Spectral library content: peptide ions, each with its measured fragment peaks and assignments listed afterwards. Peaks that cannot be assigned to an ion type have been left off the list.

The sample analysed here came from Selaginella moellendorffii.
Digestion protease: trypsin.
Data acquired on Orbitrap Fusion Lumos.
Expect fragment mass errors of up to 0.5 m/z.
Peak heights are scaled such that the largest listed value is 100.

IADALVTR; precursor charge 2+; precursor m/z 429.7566
-----
> 746.6	7 = y7 isotope
> 745.6	19 = y7
> 675.5	38 = y6 isotope
> 674.6	100 = y6
> 583.4	13 = b6
> 559.5	16 = y5
> 489.5	8 = y4 isotope
> 488.5	25 = y4
> 485.4	7 = b5 isotope
> 484.4	21 = b5
> 420.5	97 = parent-H2O++
> 375.4	30 = y3
> 371.3	20 = b4
> 300.2	10 = b3
> 276.3	7 = y2
> 185.2	14 = b2
> 175.2	6 = y1
-----
Chance of being right: 0.99

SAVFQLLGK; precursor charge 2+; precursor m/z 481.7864
-----
> 816.8	10 = b8
> 805.6	31 = y7 isotope
> 804.7	75 = y7
> 760.5	16 = b7 isotope
> 759.6	54 = b7
> 741.6	11 = b7-H2O
> 706.5	48 = y6 isotope
> 705.6	100 = y6
> 646.5	12 = b6
> 558.6	21 = y5
> 533.5	7 = b5
> 430.5	7 = y4
> 405.4	7 = b4
> 402.8	43 = y7++
> 317.4	11 = y3
> 258.2	18 = b3
> 204.3	13 = y2
-----
Chance of being right: 0.99

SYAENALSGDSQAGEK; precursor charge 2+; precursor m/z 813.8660
-----
> 1277.7	14 = b13-NH3
> 1062.7	28 = y11
> 1008.6	15 = b10
> 992.7	37 = y10 isotope
> 991.7	83 = y10
> 879.6	71 = y9 isotope
> 878.6	100 = y9
> 804.9	53 = parent-H2O++
> 792.4	43 = y8 isotope
> 791.6	76 = y8
> 749.6	20 = b7
> 735.5	13 = y7 isotope
> 734.6	27 = y7
> 732.6	33 = b7-NH3
> 731.6	29 = b7-H2O
> 689.3	15 = y14++
> 653.8	15 = y13++
> 636.5	22 = b6
> 620.4	22 = y6 isotope
> 619.5	56 = y6
> 618.5	28 = b6-H2O
> 548.4	13 = b5-NH3
-----
Chance of being right: 0.99